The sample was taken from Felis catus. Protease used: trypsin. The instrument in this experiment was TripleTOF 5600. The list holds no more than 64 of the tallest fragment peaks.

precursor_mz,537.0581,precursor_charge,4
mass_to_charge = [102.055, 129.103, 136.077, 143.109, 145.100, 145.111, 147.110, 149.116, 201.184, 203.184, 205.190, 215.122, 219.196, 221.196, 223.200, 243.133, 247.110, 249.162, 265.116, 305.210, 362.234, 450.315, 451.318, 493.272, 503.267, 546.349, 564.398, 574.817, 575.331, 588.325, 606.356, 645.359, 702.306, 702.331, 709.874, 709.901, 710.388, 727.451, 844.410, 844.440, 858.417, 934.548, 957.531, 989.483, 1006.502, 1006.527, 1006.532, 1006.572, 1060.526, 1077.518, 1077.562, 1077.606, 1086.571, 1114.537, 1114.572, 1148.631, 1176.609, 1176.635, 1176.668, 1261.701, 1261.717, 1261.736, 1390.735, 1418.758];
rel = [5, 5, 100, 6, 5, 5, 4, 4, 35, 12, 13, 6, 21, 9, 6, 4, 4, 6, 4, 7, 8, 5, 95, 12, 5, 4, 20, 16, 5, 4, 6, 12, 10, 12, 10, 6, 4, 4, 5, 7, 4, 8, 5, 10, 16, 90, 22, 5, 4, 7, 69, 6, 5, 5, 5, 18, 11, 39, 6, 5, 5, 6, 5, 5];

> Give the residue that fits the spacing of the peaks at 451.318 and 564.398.
Gap: 113.080 | Match: leucine or isoleucine (L/I) | Residue mass: 113.084

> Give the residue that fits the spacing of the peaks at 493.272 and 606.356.
The residue mass of leucine or isoleucine (L/I) is 113.084, which matches the gap of 113.084.

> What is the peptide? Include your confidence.
[+304.2054]-GMLREDAVLEYLK[+304.2054] [99%]

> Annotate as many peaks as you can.
imm E at 102.055 | imm Y at 136.077 | int LE at 243.133 | cleaved tag at 305.210 | b1 at 362.234 | y1 at 451.318 | b2 at 493.272 | y2 at 564.398 | b3 at 606.356 | b9²⁺ at 645.359 | b10²⁺ at 709.874 | y3 at 727.451 | b6-NH3 at 989.483 | b6 at 1006.527 | b7-NH3 at 1060.526 | b7 at 1077.562 | a8 at 1148.631 | b8 at 1176.635 | b10 at 1418.758